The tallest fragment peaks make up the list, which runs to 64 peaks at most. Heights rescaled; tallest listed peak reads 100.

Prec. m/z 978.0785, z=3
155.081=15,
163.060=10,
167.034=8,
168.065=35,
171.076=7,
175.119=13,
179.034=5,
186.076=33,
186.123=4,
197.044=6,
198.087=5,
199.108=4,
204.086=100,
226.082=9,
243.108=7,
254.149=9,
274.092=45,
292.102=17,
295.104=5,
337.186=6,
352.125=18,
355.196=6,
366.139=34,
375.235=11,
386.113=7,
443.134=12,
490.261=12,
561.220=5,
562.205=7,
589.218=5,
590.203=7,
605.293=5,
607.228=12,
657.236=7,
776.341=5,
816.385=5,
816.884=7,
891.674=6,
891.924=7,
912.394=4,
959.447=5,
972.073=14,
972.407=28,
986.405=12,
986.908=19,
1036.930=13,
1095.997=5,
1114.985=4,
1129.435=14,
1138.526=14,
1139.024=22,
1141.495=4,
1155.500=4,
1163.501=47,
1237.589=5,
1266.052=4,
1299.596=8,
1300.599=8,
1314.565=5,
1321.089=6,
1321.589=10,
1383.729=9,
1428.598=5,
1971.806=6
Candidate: QNC(cam)GFPGVTPSQC(cam)ANK(cam)GC(cam)C(cam)FDDTVR
Estimated confidence: strong
Mods: carbamidomethylation on C3, carbamidomethylation on C13, carbamidomethylation on K16, carbamidomethylation on C18 and carbamidomethylation on C19 | Elemental formula: C118H182N38O42S4 | Precursor mass error: -0.7 ppm | Intensity explained: 36% | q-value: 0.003 | Order not fixed by the main ion series: Q1-N2, C3-F5, G7-V8, P10-A14, G17-C18, C19-F20, T23-V24
Annotation:
y1 175.119
b2-NH3 226.082
b2 243.108
int. PGV 254.149
int. PGVT 355.196
y3 375.235
b3-NH3 386.113
b4-NH3 443.134
y4 490.261
b5-H2O 589.218
b5-NH3 590.203
y5 605.293
b5 607.228
y7 912.394
p-H2O 3+ 972.073
p-NH3 3+ 972.407
y16 2+ 986.405
y16 2+ isotope 986.908
y17 2+ 1036.930
y19 2+ 1114.985
y9 1129.435
y20 2+ 1163.501
y10 1314.565
y11 1428.598
y16 1971.806

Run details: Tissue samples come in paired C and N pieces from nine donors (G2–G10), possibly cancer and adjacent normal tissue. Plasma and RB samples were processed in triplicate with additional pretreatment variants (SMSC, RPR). Digest: trypsin. Peptide fragmentation: HCD.